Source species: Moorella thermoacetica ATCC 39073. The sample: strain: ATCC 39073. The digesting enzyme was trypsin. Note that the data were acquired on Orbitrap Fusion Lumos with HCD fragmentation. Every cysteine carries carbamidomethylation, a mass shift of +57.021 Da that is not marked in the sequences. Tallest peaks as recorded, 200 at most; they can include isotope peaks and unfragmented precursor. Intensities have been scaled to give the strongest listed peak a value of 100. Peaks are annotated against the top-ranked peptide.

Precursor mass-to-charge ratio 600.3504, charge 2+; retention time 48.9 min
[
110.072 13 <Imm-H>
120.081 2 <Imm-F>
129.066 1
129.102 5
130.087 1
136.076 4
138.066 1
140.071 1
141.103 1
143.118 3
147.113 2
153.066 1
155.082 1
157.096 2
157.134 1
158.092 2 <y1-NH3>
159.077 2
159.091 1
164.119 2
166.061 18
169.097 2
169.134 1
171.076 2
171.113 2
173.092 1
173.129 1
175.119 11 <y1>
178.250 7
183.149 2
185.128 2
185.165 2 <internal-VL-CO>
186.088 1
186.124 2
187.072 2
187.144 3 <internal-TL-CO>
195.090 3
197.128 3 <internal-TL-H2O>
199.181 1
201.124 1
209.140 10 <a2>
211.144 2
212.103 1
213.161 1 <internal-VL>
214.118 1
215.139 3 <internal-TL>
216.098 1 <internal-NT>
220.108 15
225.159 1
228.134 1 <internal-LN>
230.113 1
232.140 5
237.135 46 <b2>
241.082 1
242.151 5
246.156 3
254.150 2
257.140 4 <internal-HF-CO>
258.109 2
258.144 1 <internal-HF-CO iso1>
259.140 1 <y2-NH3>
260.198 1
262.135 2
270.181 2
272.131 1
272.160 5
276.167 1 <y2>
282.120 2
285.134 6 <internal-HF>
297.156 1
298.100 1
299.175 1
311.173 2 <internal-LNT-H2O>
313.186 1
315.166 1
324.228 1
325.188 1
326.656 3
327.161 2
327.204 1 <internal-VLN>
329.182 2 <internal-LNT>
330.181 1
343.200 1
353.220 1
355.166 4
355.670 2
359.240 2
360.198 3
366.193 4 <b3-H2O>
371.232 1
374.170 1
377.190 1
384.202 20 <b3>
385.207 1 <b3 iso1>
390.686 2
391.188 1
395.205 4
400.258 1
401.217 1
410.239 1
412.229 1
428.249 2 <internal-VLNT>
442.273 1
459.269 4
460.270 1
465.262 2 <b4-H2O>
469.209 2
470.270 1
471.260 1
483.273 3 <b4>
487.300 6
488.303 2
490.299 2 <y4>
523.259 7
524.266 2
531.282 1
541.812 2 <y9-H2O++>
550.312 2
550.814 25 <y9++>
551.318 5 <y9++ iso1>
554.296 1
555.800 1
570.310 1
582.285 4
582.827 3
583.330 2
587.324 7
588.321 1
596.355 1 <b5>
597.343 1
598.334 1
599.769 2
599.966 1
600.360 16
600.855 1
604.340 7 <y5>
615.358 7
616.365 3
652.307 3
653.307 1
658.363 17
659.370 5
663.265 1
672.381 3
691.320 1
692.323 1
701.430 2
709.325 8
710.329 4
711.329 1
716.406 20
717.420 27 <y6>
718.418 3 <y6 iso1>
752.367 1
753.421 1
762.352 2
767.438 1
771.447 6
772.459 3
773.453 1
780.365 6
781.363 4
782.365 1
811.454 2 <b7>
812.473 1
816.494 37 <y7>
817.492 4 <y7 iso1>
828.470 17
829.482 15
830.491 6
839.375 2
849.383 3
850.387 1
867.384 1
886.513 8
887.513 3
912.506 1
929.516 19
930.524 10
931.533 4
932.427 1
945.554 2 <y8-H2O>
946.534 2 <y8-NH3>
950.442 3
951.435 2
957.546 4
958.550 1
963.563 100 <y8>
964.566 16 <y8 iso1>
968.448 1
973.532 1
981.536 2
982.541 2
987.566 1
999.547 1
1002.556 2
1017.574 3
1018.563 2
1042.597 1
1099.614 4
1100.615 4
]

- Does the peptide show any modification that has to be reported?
  Modifications to report: none.

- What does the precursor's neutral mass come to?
  Take the m/z, subtract 1.00728, multiply what remains by 2, and you get 1198.686 Da.

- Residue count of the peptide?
  Length: 10 residues.

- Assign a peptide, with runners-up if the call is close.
  #1 VHFVLNTLTR (prob. 99%)
Apparently also in the isolation window: HGSIQEGASTLTQQLAR [z=3] - y2 = 246.156, b3 = 282.120, y3 = 359.240, b4 = 395.205, y4 = 487.300, b5 = 523.259, y5 = 615.358, b6 = 652.307, b7 = 709.325, y6 = 716.406, b8 = 780.365, b10 = 968.448, y9 = 1017.574